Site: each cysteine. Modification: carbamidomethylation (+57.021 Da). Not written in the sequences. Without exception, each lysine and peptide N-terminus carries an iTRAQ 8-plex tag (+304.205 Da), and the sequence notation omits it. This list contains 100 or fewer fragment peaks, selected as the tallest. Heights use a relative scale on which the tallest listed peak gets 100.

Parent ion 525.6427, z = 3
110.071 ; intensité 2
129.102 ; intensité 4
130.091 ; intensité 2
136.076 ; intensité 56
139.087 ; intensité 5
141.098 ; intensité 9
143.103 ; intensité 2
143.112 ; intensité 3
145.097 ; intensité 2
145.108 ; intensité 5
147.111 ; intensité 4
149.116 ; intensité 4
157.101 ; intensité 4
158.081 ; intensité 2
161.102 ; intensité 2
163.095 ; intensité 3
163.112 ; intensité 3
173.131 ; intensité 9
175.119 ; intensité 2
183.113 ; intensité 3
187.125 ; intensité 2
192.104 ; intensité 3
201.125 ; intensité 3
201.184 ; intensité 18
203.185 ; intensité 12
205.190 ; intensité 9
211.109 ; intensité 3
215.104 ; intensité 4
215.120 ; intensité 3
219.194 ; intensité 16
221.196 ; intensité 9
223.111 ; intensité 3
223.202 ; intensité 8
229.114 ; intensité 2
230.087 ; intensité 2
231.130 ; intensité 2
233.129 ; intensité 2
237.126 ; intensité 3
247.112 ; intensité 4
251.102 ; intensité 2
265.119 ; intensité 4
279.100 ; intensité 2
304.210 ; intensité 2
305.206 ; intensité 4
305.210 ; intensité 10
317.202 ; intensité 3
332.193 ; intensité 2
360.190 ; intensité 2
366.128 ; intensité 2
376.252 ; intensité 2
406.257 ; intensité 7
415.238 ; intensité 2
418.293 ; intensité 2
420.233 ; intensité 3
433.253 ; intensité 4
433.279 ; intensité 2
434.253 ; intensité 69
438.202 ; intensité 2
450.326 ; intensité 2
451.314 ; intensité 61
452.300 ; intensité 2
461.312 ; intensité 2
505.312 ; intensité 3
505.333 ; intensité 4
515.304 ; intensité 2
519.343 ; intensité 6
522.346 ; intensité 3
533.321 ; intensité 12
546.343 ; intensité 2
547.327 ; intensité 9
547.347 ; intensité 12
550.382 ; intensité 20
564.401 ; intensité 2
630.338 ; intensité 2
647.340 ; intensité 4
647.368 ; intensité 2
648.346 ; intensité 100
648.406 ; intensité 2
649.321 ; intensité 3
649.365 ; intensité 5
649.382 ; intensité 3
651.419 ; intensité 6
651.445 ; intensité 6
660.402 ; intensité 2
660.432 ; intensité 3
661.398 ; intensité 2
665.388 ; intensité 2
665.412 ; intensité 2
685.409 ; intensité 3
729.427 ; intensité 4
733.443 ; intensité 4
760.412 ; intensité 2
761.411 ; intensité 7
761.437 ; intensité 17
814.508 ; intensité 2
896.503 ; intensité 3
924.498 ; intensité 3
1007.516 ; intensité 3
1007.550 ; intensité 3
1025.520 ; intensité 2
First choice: EVDIYTVK (confidence 99%)
Formula: C58[13C]14H119N15[15N]2O21 | Error: -7.2 ppm | Bond coverage: 7 of 7 | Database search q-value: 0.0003 | Precursor neutral mass: 1573.906 Da
What each peak is: 451.314 is y1, 550.382 is y2, 651.445 is y3, 814.508 is y4, 434.253 is b1, 533.321 is b2, 648.346 is b3, 761.437 is b4, 924.498 is b5, 515.304 is b2-H2O, 630.338 is b3-H2O, 1007.550 is b6-H2O, 406.257 is a1, 505.333 is a2, 896.503 is a5, 183.113 is internal TV-H2O, 201.125 is internal TV, 265.119 is internal YT, 136.076 is immonium Y, 305.210 is intact tag

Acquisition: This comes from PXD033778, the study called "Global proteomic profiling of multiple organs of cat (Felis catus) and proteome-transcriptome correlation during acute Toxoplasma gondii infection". The sample was prepared from Felis catus. Recorded for this sample: time: 7 days post-infection. The proteins had been digested by trypsin. Instrument: TripleTOF 5600.